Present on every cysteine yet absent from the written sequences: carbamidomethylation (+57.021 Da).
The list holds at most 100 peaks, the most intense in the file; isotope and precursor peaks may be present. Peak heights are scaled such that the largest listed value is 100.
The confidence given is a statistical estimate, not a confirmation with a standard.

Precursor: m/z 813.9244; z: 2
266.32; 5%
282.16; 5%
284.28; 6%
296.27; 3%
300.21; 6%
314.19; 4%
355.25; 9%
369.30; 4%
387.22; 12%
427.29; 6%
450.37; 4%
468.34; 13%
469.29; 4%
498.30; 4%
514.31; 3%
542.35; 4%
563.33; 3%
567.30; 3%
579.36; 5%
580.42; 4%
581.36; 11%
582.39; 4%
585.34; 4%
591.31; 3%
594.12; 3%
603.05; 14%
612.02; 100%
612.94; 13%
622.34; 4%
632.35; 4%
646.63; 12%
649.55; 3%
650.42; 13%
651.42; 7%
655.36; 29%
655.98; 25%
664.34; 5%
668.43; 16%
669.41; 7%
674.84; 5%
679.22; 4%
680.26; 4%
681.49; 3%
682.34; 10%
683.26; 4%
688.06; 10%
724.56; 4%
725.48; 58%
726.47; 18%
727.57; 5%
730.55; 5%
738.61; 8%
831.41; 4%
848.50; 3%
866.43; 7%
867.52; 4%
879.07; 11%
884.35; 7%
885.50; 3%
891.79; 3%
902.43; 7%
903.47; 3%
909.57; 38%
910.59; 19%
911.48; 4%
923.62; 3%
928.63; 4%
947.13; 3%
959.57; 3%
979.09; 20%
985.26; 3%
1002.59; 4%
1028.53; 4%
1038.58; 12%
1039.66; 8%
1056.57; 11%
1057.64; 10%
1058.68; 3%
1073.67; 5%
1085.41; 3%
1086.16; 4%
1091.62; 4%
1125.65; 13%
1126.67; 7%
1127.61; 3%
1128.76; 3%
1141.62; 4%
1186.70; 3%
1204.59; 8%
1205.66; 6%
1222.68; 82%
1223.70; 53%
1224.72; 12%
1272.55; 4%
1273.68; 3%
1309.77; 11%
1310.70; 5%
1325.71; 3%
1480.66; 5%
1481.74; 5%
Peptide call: DTTSPSEIAGSILAHK
P(correct): 0.99
Other candidates: nothing close
Calculated monoisotopic mass: 1625.8261 Da
Share of listed intensity explained: 64%
Backbone bonds with an ion: 13 of 15
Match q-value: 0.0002
Observed mass: 1625.834 Da
Peak assignments: 284.28 y2 | 300.21 b3-H2O | 355.25 y3 | 387.22 b4-H2O | 450.37 y4-H2O | 468.34 y4 | 469.29 y4 isotope | 581.36 y5 | 582.39 y5 isotope | 603.05 y12-H2O^2+ | 612.02 y12^2+ | 650.42 y6-H2O | 655.36 y13^2+ | 668.43 y6 | 669.41 y6 isotope | 725.48 y7 | 726.47 y7 isotope | 831.41 b8 | 884.35 b9-H2O | 885.50 b9-H2O isotope | 902.43 b9 | 903.47 b9 isotope | 909.57 y9 | 910.59 y9 isotope | 959.57 b10 | 1028.53 b11-H2O | 1038.58 y10 | 1039.66 y10 isotope | 1125.65 y11 | 1126.67 y11 isotope | 1141.62 b12-H2O | 1222.68 y12 | 1223.70 y12 isotope | 1309.77 y13 | 1310.70 y13 isotope | 1325.71 b14-H2O | 1480.66 b15 | 1481.74 b15 isotope

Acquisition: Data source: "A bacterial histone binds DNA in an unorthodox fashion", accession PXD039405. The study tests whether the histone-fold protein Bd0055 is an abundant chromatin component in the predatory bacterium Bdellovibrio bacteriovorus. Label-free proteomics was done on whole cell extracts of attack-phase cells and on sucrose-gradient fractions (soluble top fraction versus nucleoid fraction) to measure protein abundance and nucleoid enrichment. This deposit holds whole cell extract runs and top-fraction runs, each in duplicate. Conditions of this sample: organism: Bdellovibrio bacteriovorus; material: cells; extract: sucrose gradient top fraction (soluble cytosolic proteins); method: LTQ Orbitrap Velos, CID, 120 min stepped gradient. Proteolysis was carried out with trypsin. Peptide fragmentation: CID. Fragments were measured at unit resolution, so match them within 0.5 m/z.